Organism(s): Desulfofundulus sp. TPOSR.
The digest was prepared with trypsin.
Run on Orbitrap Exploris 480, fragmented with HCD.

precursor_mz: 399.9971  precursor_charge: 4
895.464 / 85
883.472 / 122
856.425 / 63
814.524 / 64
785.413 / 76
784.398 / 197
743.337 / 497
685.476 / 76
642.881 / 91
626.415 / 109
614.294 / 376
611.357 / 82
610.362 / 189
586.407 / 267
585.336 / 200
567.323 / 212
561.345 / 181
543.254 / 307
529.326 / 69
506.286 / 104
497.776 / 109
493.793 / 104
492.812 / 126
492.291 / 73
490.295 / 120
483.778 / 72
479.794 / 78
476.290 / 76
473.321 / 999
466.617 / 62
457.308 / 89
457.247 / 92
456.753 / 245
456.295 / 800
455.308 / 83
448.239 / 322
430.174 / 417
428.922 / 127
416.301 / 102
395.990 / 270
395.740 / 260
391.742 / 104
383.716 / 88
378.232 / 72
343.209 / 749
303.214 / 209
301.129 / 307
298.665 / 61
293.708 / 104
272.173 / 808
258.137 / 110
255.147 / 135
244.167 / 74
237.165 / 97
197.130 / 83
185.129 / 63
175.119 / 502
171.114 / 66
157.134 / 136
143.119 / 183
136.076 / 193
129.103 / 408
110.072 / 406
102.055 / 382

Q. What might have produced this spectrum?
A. {"KAIYHGLEVIGIKR": "firm"}

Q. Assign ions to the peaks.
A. Imm-E 102.055 | Imm-H 110.072 | Imm-Y 136.076 | int(GL-CO) 143.119 | int(AI-CO) 157.134 | int(GL) 171.114 | y1 175.119 | int(AI) 185.129 | y4++ 237.165 | y5++ 293.708 | b5-NH3++ 298.665 | y2 303.214 | b7-NH3++ 383.716 | precursor-NH3++++ 395.740 | precursor-NH3++++ 13C 395.990 | y3 416.301 | y11+++ 428.922 | b8-NH3++ 448.239 | y4-H2O 455.308 | y4-NH3 456.295 | b8++ 456.753 | y12+++ 466.617 | y4 473.321 | b4 476.290 | y13+++ 490.295 | y9++ 492.812 | b9-NH3++ 497.776 | b9++ 506.286 | y10++ 561.345 | y5 586.407 | y11++ 642.881 | y6 685.476 | y7 814.524 | b8-NH3 895.464
Probable co-eluting peptide: YHELAELAPR/3 at m/z 400.21, with y2 272.173 | b2 301.129 | y3 343.209 | b3 430.174 | y5 585.336 | b5 614.294 | b6 743.337 | b7 856.425